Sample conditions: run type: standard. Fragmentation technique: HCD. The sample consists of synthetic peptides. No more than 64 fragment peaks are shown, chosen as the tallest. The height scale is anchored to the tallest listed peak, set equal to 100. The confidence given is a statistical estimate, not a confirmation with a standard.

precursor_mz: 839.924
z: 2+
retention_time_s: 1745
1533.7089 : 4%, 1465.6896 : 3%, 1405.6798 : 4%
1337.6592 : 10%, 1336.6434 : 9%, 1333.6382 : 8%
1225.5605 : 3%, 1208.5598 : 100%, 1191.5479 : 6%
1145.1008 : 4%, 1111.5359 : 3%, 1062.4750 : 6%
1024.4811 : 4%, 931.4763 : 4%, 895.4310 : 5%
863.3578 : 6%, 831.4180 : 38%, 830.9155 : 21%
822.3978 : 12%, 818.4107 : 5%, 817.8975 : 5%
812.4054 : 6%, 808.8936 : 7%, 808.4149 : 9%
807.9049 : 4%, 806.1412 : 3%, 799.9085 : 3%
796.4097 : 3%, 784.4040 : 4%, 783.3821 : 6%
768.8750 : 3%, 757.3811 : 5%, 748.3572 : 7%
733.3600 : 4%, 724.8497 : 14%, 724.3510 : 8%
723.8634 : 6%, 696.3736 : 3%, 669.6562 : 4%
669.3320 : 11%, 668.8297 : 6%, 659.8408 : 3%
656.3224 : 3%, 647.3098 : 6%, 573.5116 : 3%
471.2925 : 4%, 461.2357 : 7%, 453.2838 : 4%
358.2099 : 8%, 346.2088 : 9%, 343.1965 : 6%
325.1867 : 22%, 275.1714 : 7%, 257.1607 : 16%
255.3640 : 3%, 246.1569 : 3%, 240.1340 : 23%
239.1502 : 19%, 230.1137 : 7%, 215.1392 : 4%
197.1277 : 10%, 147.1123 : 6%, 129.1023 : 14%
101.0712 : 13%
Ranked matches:
1. LTQKPSEFTWDAQK: 0.99
Mods: none
Measured neutral mass: 1677.833 Da
What each peak is:
mz,ion
1208.5598,y10
831.4180,precursor-NH3++
325.1867,b3-H2O
830.9155,precursor-H2O++
257.1607,y2-H2O
129.1023,y1-H2O
724.8497,y12-NH3++ M+1
101.0712,Imm-Q
197.1277,b2-H2O
346.2088,y3
1336.6434,y11
724.3510,y12-NH3++
1333.6382,b11
358.2099,TQK internal
461.2357,y4
275.1714,y2
748.3572,y6
230.1137,TQ internal
668.8297,y11++
783.3821,y13++
647.3098,y5
723.8634,y12-H2O++
343.1965,b3
147.1123,y1
895.4310,y7
1024.4811,y8
931.4763,b8
471.2925,b4
215.1392,b2
453.2838,b4-H2O